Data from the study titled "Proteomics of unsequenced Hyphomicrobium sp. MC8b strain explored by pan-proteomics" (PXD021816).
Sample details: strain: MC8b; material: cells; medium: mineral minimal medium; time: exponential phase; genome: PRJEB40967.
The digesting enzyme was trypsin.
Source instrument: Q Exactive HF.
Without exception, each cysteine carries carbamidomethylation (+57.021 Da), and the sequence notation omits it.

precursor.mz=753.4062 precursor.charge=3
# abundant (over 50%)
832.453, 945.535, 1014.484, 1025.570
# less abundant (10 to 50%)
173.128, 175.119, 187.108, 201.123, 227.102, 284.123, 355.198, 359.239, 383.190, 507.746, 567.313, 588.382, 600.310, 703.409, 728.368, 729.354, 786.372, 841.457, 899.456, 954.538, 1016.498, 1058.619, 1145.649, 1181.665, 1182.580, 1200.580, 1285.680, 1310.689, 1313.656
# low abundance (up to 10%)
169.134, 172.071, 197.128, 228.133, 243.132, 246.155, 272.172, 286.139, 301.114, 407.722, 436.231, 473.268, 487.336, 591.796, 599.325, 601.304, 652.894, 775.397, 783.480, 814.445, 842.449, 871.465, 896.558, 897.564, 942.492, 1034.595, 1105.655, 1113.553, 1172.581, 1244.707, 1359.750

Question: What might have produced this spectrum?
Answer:
  VQRTDEGIDISLLEDSKLAR, 95%

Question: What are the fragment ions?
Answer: 1014.484 b9, 786.372 b7, 507.746 b9²⁺, 899.456 b8, 175.119 y1, 729.354 b6, 600.310 b5, 359.239 y3, 871.465 a8, 487.336 y4, 228.133 b2, 246.155 y2, 1359.750 y12, 286.139 int(GID)

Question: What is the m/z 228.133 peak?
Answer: Assignment for m/z 228.133: b2, i.e. the first 2 residues (VQ), charge 1+.